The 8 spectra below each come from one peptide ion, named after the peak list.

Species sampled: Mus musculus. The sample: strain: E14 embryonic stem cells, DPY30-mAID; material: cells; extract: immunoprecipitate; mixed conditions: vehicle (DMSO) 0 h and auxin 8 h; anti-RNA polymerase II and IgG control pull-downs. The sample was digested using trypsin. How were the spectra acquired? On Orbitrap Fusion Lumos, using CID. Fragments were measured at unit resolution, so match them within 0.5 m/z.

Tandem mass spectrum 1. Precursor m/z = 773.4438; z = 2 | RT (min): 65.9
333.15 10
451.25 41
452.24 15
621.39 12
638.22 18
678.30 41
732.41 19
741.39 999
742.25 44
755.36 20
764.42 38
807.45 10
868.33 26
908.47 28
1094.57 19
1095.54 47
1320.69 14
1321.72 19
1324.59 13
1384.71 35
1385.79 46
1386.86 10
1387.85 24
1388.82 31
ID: [TMTpro]-M[Oxidation]SVTEGGIK[TMTpro] 90%
Monoisotopic mass: 1544.8729 Da
Precursor error: +0.1 ppm
Cleavages seen: 4 of 8
Ions assigned:
333.15 10 ?
451.25 41 y1
452.24 15 ?
621.39 12 y3
638.22 18 ?
678.30 41 y4
732.41 19 ?
741.39 999 ?
742.25 44 ?
755.36 20 ?
764.42 38 prec-H2O++
807.45 10 ?
868.33 26 b5
908.47 28 y6
1094.57 19 ?
1095.54 47 b8
1320.69 14 ?
1321.72 19 ?
1324.59 13 ?
1384.71 35 ?
1385.79 46 ?
1386.86 10 ?
1387.85 24 ?
1388.82 31 ?

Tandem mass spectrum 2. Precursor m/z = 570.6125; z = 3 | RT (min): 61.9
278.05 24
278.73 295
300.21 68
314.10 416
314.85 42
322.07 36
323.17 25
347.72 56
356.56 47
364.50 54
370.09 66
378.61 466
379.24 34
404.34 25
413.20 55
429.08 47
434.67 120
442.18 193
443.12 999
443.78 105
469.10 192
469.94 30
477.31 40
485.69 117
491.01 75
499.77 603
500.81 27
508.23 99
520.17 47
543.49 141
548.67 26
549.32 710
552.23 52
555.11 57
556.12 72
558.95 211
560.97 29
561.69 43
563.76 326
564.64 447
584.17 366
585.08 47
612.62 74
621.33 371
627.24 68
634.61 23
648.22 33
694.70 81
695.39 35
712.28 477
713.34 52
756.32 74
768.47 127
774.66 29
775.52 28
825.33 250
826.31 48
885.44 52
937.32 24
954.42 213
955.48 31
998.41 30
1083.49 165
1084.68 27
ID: [TMTpro]-HNAEELQDFM[Oxidation]R 99%
Monoisotopic mass: 1708.8164 Da
Precursor error: -0.4 ppm
Cleavages seen: 10 of 10
Ions assigned:
278.05 24 ?
278.73 295 b2++
300.21 68 ?
314.10 416 b3++
314.85 42 ?
322.07 36 y2
323.17 25 ?
347.72 56 ?
356.56 47 y5++
364.50 54 ?
370.09 66 ?
378.61 466 b4++
379.24 34 ?
404.34 25 ?
413.20 55 y6++
429.08 47 ?
434.67 120 b5-NH3++ or b5-H2O++
442.18 193 b1
443.12 999 b5++
443.78 105 ?
469.10 192 y3
469.94 30 y3 isotope
477.31 40 ?
485.69 117 ?
491.01 75 ?
499.77 603 b6++
500.81 27 ?
508.23 99 ?
520.17 47 ?
543.49 141 ?
548.67 26 ?
549.32 710 ?
552.23 52 ?
555.11 57 ?
556.12 72 ?
558.95 211 ?
560.97 29 ?
561.69 43 ?
563.76 326 b7++
564.64 447 prec-H2O+++
584.17 366 y4
585.08 47 y4 isotope
612.62 74 ?
621.33 371 b8++
627.24 68 b3
634.61 23 ?
648.22 33 ?
694.70 81 b9++
695.39 35 ?
712.28 477 y5
713.34 52 y5 isotope
756.32 74 b4
768.47 127 b10++
774.66 29 ?
775.52 28 ?
825.33 250 y6
826.31 48 y6 isotope
885.44 52 b5
937.32 24 y7-NH3
954.42 213 y7
955.48 31 y7 isotope
998.41 30 b6
1083.49 165 y8
1084.68 27 y8 isotope

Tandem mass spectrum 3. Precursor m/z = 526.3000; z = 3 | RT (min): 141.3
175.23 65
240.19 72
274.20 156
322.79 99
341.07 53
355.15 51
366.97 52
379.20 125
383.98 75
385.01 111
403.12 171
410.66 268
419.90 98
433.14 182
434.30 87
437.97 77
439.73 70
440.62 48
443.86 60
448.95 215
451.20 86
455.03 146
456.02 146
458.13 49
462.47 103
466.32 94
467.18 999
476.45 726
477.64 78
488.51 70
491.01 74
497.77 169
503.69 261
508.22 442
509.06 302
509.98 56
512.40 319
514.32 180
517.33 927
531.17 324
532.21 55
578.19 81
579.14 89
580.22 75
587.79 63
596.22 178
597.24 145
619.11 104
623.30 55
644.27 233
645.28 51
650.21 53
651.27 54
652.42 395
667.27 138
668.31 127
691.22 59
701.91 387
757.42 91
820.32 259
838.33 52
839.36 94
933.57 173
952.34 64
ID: [TMTpro]-GSELELLQEVR 99%
Monoisotopic mass: 1575.8793 Da
Precursor error: -0.7 ppm
Cleavages seen: 8 of 10
Ions assigned:
175.23 65 ?
240.19 72 ?
274.20 156 y2
322.79 99 y5++
341.07 53 ?
355.15 51 ?
366.97 52 ?
379.20 125 y6++
383.98 75 ?
385.01 111 ?
403.12 171 y3
410.66 268 b5++
419.90 98 ?
433.14 182 ?
434.30 87 ?
437.97 77 ?
439.73 70 ?
440.62 48 ?
443.86 60 y7++
448.95 215 ?
451.20 86 ?
455.03 146 ?
456.02 146 ?
458.13 49 b6-H2O++
462.47 103 ?
466.32 94 ?
467.18 999 b6++
476.45 726 ?
477.64 78 ?
488.51 70 ?
491.01 74 ?
497.77 169 ?
503.69 261 ?
508.22 442 ?
509.06 302 ?
509.98 56 ?
512.40 319 ?
514.32 180 ?
517.33 927 ?
531.17 324 y4
532.21 55 y4 isotope
578.19 81 b3
579.14 89 ?
580.22 75 ?
587.79 63 b8++
596.22 178 ?
597.24 145 ?
619.11 104 ?
623.30 55 ?
644.27 233 y5
645.28 51 y5 isotope
650.21 53 ?
651.27 54 ?
652.42 395 b9++
667.27 138 ?
668.31 127 ?
691.22 59 b4
701.91 387 b10++
757.42 91 y6
820.32 259 b5
838.33 52 ?
839.36 94 ?
933.57 173 b6
952.34 64 ?

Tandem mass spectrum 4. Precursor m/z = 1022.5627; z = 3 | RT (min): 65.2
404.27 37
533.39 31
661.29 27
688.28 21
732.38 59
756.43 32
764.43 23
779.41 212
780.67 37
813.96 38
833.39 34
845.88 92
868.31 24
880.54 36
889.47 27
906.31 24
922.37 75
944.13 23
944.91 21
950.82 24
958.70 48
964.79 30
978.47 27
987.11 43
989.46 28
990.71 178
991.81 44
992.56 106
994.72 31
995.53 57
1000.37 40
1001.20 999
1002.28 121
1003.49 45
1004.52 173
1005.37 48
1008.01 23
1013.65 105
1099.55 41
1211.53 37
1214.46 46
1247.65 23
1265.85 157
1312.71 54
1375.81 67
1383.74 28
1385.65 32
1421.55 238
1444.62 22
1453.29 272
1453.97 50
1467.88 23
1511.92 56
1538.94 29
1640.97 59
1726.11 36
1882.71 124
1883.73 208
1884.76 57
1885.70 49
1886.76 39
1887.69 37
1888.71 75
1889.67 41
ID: [TMTpro]-M[Oxidation]SVTEGGIK[TMTpro]YPETTEGGRPK[TMTpro] 90%
Monoisotopic mass: 3064.6685 Da
Precursor error: -0.7 ppm
Cleavages seen: 3 of 19
Ions assigned:
404.27 37 ?
533.39 31 ?
661.29 27 ?
688.28 21 ?
732.38 59 ?
756.43 32 ?
764.43 23 b9++
779.41 212 ?
780.67 37 ?
813.96 38 ?
833.39 34 ?
845.88 92 b10++
868.31 24 b5
880.54 36 ?
889.47 27 ?
906.31 24 ?
922.37 75 ?
944.13 23 ?
944.91 21 ?
950.82 24 ?
958.70 48 ?
964.79 30 ?
978.47 27 ?
987.11 43 ?
989.46 28 ?
990.71 178 ?
991.81 44 ?
992.56 106 ?
994.72 31 ?
995.53 57 ?
1000.37 40 ?
1001.20 999 ?
1002.28 121 ?
1003.49 45 ?
1004.52 173 ?
1005.37 48 ?
1008.01 23 ?
1013.65 105 ?
1099.55 41 y15++
1211.53 37 ?
1214.46 46 ?
1247.65 23 ?
1265.85 157 ?
1312.71 54 ?
1375.81 67 y10
1383.74 28 ?
1385.65 32 ?
1421.55 238 ?
1444.62 22 ?
1453.29 272 ?
1453.97 50 ?
1467.88 23 ?
1511.92 56 ?
1538.94 29 y11
1640.97 59 ?
1726.11 36 ?
1882.71 124 ?
1883.73 208 ?
1884.76 57 ?
1885.70 49 ?
1886.76 39 ?
1887.69 37 ?
1888.71 75 ?
1889.67 41 ?

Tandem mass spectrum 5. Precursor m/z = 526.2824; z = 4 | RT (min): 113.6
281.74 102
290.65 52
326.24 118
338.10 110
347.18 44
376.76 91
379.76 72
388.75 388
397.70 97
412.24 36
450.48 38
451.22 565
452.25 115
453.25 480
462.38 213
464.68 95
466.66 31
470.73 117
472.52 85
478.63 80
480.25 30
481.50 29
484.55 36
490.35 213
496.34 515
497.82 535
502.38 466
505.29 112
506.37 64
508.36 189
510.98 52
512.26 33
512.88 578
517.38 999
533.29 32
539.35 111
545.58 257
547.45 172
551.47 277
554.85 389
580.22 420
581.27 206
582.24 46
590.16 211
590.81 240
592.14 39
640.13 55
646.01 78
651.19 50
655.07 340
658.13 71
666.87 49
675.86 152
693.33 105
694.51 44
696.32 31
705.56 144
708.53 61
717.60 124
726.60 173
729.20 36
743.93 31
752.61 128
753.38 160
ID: [TMTpro]-GETTTEAVDAATAEK[TMTpro] 99%
Monoisotopic mass: 2101.1036 Da
Precursor error: -1.5 ppm
Cleavages seen: 10 of 14
Ions assigned:
281.74 102 ?
290.65 52 ?
326.24 118 y3++
338.10 110 ?
347.18 44 ?
376.76 91 y4++
379.76 72 ?
388.75 388 ?
397.70 97 ?
412.24 36 ?
450.48 38 ?
451.22 565 y1
452.25 115 y1 isotope
453.25 480 ?
462.38 213 ?
464.68 95 ?
466.66 31 ?
470.73 117 ?
472.52 85 ?
478.63 80 ?
480.25 30 ?
481.50 29 ?
484.55 36 ?
490.35 213 ?
496.34 515 ?
497.82 535 b7++
502.38 466 ?
505.29 112 y7++
506.37 64 ?
508.36 189 ?
510.98 52 ?
512.26 33 ?
512.88 578 ?
517.38 999 ?
533.29 32 ?
539.35 111 ?
545.58 257 ?
547.45 172 b8++
551.47 277 ?
554.85 389 y8++
580.22 420 y2
581.27 206 y2 isotope
582.24 46 ?
590.16 211 ?
590.81 240 y9++
592.14 39 b3
640.13 55 ?
646.01 78 ?
651.19 50 y3
655.07 340 y10++
658.13 71 ?
666.87 49 ?
675.86 152 b11++
693.33 105 b4
694.51 44 b4 isotope
696.32 31 ?
705.56 144 y11++
708.53 61 ?
717.60 124 ?
726.60 173 b12++
729.20 36 ?
743.93 31 ?
752.61 128 ?
753.38 160 ?

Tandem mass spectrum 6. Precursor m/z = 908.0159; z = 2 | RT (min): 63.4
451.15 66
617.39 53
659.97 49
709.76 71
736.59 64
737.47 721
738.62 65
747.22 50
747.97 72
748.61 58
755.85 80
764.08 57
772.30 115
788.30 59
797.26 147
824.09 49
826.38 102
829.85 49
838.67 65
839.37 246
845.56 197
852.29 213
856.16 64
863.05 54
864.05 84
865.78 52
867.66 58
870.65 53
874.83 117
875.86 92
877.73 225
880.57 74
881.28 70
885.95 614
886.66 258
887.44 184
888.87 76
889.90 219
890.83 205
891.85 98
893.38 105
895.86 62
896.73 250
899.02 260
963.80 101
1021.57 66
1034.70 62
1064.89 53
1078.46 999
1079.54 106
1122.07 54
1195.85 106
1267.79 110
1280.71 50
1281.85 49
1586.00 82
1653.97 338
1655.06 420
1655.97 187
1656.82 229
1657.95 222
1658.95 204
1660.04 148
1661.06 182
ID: [TMTpro]-K[TMTpro]PEASSFSTPR 95%
Monoisotopic mass: 1814.0183 Da
Precursor error: -0.6 ppm
Cleavages seen: 3 of 10
Ions assigned:
451.15 66 ?
617.39 53 ?
659.97 49 ?
709.76 71 ?
736.59 64 ?
737.47 721 b1
738.62 65 b1 isotope
747.22 50 ?
747.97 72 ?
748.61 58 ?
755.85 80 ?
764.08 57 ?
772.30 115 ?
788.30 59 ?
797.26 147 ?
824.09 49 ?
826.38 102 ?
829.85 49 ?
838.67 65 ?
839.37 246 ?
845.56 197 ?
852.29 213 y8
856.16 64 ?
863.05 54 ?
864.05 84 ?
865.78 52 ?
867.66 58 ?
870.65 53 ?
874.83 117 ?
875.86 92 ?
877.73 225 ?
880.57 74 ?
881.28 70 ?
885.95 614 ?
886.66 258 ?
887.44 184 ?
888.87 76 ?
889.90 219 ?
890.83 205 ?
891.85 98 ?
893.38 105 ?
895.86 62 ?
896.73 250 ?
899.02 260 prec-H2O++
963.80 101 b3
1021.57 66 ?
1034.70 62 b4
1064.89 53 ?
1078.46 999 y10
1079.54 106 y10 isotope
1122.07 54 ?
1195.85 106 ?
1267.79 110 ?
1280.71 50 ?
1281.85 49 ?
1586.00 82 ?
1653.97 338 ?
1655.06 420 ?
1655.97 187 ?
1656.82 229 ?
1657.95 222 ?
1658.95 204 ?
1660.04 148 ?
1661.06 182 ?

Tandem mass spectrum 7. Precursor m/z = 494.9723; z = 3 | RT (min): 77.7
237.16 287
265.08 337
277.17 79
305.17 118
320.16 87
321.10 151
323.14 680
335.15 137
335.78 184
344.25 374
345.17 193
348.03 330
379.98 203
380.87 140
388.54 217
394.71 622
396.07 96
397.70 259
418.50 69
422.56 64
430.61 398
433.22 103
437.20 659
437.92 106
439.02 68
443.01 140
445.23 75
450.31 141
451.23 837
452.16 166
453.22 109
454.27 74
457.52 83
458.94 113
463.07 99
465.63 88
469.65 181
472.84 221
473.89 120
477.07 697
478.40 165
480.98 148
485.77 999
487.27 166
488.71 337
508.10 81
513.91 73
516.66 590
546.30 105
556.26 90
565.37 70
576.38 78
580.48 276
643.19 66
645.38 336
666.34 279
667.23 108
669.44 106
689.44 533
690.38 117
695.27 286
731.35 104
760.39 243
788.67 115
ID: [TMTpro]-SLAIVDEK[TMTpro] 99%
Monoisotopic mass: 1481.8950 Da
Precursor error: +0.0 ppm
Cleavages seen: 6 of 7
Ions assigned:
237.16 287 ?
265.08 337 ?
277.17 79 ?
305.17 118 ?
320.16 87 ?
321.10 151 ?
323.14 680 ?
335.15 137 ?
335.78 184 ?
344.25 374 ?
345.17 193 ?
348.03 330 ?
379.98 203 ?
380.87 140 ?
388.54 217 ?
394.71 622 b5++
396.07 96 ?
397.70 259 y4++
418.50 69 ?
422.56 64 ?
430.61 398 ?
433.22 103 y1-H2O
437.20 659 ?
437.92 106 ?
439.02 68 ?
443.01 140 ?
445.23 75 y5-H2O++
450.31 141 ?
451.23 837 y1
452.16 166 y1 isotope
453.22 109 ?
454.27 74 ?
457.52 83 ?
458.94 113 ?
463.07 99 ?
465.63 88 ?
469.65 181 ?
472.84 221 ?
473.89 120 ?
477.07 697 ?
478.40 165 ?
480.98 148 ?
485.77 999 ?
487.27 166 b2-H2O
488.71 337 ?
508.10 81 ?
513.91 73 ?
516.66 590 b7++
546.30 105 y7++
556.26 90 ?
565.37 70 ?
576.38 78 b3
580.48 276 y2
643.19 66 ?
645.38 336 ?
666.34 279 ?
667.23 108 ?
669.44 106 ?
689.44 533 b4
690.38 117 b4 isotope
695.27 286 y3
731.35 104 ?
760.39 243 ?
788.67 115 ?

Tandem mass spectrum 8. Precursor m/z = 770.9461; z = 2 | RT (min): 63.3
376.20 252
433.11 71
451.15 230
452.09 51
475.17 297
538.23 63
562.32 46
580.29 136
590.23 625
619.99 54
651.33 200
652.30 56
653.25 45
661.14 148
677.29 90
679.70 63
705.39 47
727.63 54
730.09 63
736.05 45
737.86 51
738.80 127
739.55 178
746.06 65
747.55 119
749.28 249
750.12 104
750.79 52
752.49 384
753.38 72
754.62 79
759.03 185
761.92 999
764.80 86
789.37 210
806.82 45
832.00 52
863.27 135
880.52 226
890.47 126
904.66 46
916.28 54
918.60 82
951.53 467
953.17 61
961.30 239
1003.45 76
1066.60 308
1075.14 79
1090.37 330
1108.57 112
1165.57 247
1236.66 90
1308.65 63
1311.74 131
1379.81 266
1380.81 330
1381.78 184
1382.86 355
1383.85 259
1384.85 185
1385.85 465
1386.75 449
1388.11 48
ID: [TMTpro]-QVEQVDSK[TMTpro] 95%
Monoisotopic mass: 1539.8754 Da
Precursor error: +1.5 ppm
Cleavages seen: 5 of 7
Ions assigned:
376.20 252 ?
433.11 71 ?
451.15 230 y1
452.09 51 y1 isotope
475.17 297 ?
538.23 63 y2
562.32 46 ?
580.29 136 ?
590.23 625 ?
619.99 54 ?
651.33 200 ?
652.30 56 ?
653.25 45 ?
661.14 148 b3
677.29 90 ?
679.70 63 ?
705.39 47 ?
727.63 54 ?
730.09 63 ?
736.05 45 ?
737.86 51 ?
738.80 127 ?
739.55 178 ?
746.06 65 ?
747.55 119 ?
749.28 249 ?
750.12 104 ?
750.79 52 ?
752.49 384 y4
753.38 72 y4 isotope
754.62 79 ?
759.03 185 ?
761.92 999 prec-H2O++
764.80 86 ?
789.37 210 b4
806.82 45 ?
832.00 52 ?
863.27 135 ?
880.52 226 y5
890.47 126 ?
904.66 46 ?
916.28 54 ?
918.60 82 ?
951.53 467 ?
953.17 61 ?
961.30 239 ?
1003.45 76 b6
1066.60 308 ?
1075.14 79 ?
1090.37 330 b7
1108.57 112 y7
1165.57 247 ?
1236.66 90 ?
1308.65 63 ?
1311.74 131 ?
1379.81 266 ?
1380.81 330 ?
1381.78 184 ?
1382.86 355 ?
1383.85 259 ?
1384.85 185 ?
1385.85 465 ?
1386.75 449 ?
1388.11 48 ?